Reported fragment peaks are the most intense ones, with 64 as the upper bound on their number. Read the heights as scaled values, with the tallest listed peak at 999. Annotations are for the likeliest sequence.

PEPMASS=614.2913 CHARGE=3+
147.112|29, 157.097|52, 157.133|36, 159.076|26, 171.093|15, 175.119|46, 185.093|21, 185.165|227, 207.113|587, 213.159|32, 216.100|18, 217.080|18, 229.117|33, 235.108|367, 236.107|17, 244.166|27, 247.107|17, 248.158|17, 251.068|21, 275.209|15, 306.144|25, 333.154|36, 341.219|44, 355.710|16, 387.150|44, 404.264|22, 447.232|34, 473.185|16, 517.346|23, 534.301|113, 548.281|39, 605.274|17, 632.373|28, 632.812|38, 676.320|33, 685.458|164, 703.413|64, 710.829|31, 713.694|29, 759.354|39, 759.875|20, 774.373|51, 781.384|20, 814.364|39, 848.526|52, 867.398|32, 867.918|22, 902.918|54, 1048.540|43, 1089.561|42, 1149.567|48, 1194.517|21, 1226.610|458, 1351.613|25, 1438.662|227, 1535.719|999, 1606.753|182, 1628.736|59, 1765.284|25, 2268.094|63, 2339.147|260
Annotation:
m/z 147.112: y1
m/z 157.097: internal-PS-CO
m/z 185.093: internal-PS
m/z 207.113: a2
m/z 217.080: internal-DT
m/z 229.117: internal-DL
m/z 235.108: b2
m/z 306.144: b3
m/z 387.150: internal-PSSD
m/z 404.264: y3
m/z 517.346: y4
m/z 632.373: y5
m/z 632.812: y11^2+
m/z 676.320: y12^2+
m/z 703.413: y6
m/z 710.829: y13-H2O^2+
m/z 759.354: y14-H2O^2+
m/z 1048.540: y9
m/z 1149.567: y10
m/z 1351.613: y12
m/z 1438.662: y13
m/z 1535.719: y14
m/z 1606.753: y15
Ranking: {"AYAPSSDTSEEADLTRK": "almost certain, 99%"}
Molecular formula: C76H121N21O32; Monoisotopic mass: 1839.8487 Da; Explained intensity: 57%; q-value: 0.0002; Source protein: WD_REPEATS_REGION domain-containing protein (sec-31, G5EFY6); Neutral mass: 1839.852 Da; Order not shown by the fragments: A1-Y2, S9-E11, T15-R16

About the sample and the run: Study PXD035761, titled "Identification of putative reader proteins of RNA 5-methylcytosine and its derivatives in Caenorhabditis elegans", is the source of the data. Material from Caenorhabditis elegans was analysed. Experimental condition: material: whole worm lysate, RNA bait pulldown; time: gravid adult; medium: NGM plates with E. coli HB101. Enzyme: trypsin. What were the spectra measured on? Q Exactive. Processing: isotope clusters collapsed and converted to charge 1; other peaks left as measured.